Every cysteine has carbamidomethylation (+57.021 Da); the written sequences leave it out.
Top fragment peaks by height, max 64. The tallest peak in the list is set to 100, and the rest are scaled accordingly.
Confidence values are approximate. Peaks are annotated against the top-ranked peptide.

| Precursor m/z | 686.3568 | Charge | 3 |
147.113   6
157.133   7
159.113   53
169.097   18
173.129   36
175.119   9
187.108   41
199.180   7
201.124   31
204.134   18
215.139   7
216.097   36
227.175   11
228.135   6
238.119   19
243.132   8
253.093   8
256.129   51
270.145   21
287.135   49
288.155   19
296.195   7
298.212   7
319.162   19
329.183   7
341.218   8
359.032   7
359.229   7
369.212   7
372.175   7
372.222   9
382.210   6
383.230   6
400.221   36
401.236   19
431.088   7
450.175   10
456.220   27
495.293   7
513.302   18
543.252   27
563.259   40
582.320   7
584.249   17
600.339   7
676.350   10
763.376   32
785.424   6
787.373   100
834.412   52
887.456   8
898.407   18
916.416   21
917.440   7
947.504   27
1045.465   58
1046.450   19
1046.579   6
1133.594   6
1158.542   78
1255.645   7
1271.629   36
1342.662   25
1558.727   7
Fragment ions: 147.113 -> y1 | 159.113 -> a2 | 169.097 -> b2-H2O | 173.129 -> internal SL-CO | 187.108 -> b2 | 199.180 -> internal LL-CO | 201.124 -> internal SL | 204.134 -> y2 | 215.139 -> internal LE-CO | 216.097 -> internal SQ | 227.175 -> internal LL | 243.132 -> internal LE | 253.093 -> internal HN[+0.9840] | 256.129 -> b3-H2O | 270.145 -> internal SSL-H2O | 287.135 -> internal SQA | 288.155 -> internal SSL | 298.212 -> internal AIL | 319.162 -> y3 | 329.183 -> internal LSQ | 369.212 -> b4-H2O | 372.175 -> internal LEE | 400.221 -> internal LSQA | 456.220 -> y4 | 543.252 -> y5 | 584.249 -> internal PFSHN[+0.9840] | 787.373 -> y7 | 898.407 -> y8-H2O | 916.416 -> y8 | 1045.465 -> y9 | 1158.542 -> y10 | 1271.629 -> y11 | 1342.662 -> y12
Likeliest peptide: VSSLLSQAILEEPFSHN[+0.9840]GK (99%)
Mods: deamidation on N17 | Formula: C91H145N23O31 | Theoretical neutral mass: 2056.0477 Da | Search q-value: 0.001 | Protein match: Bifunctional DNA-directed RNA polymerase subunit beta-beta' (rpoBC, O25806) | Measured neutral mass: 2056.049 Da

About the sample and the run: Sample conditions: organism: Helicobacter pylori. Protein digestion was performed with trypsin.